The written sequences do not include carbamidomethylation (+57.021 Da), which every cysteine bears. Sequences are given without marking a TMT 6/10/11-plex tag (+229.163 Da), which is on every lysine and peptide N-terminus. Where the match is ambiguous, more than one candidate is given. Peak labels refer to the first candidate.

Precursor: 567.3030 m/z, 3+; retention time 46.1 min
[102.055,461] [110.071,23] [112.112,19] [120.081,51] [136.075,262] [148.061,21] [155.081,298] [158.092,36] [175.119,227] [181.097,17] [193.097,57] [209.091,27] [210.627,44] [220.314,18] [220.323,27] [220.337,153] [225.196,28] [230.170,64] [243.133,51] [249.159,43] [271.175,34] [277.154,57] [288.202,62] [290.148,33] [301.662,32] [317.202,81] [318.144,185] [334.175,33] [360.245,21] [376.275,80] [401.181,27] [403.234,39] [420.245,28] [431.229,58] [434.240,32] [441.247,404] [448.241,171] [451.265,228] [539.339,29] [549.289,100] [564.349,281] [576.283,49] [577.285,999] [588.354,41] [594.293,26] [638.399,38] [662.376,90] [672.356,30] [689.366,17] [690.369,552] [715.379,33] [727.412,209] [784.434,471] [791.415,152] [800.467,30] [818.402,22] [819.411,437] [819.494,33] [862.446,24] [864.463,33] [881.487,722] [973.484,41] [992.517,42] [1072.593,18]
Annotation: y1 +R at 175.12 | y2 +L at 288.20 | y3 +Y at 451.27 | y4 +L at 564.35 | y5 +Y at 727.41 | y6 +G at 784.43 | y7 +P at 881.49 | y7++ at 441.25 | b1 +S at 317.20 | b2 +M at 448.24 | b3 +E at 577.29 | b4 +L at 690.37 | b5 +E at 819.41 | b7 +PG at 973.48 | y1-NH3 at 158.09 | y2-NH3 at 271.18 | y3-NH3 at 434.24 | y7-NH3 at 864.46 | y8-H2O at 992.52 | b4-H2O at 672.36 | a2 at 420.25 | a3 at 549.29 | a4 at 662.38 | a5 at 791.42 | internal PG at 155.08 | internal EL at 243.13 | internal YL-CO at 249.16 | internal YL at 277.15 | internal PGY at 318.14 | internal GYL at 334.18 | internal PGYL at 431.23 | internal PGYLY at 594.29 | imm. E at 102.06 | imm. Y at 136.08 | intact tag at 230.17
Peptide: SMELEPGYLYLR (almost certain, 99%)
Mods: only the fixed ones | Monoisotopic mass: 1698.8854 Da | Matched intensity: 87% | Bonds covered: 11 of 11 | Observed mass: 1698.887 Da | Residues whose order the peaks leave open: none

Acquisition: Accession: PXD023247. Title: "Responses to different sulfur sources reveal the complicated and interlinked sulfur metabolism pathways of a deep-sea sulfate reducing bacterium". Sample source (organism): Oceanidesulfovibrio marinus. Conditions of this sample: run type: fraction series; strain: CS1; material: cells. Digestion of the proteins employed trypsin. The instrument was Q Exactive Plus, and the fragmentation method was HCD.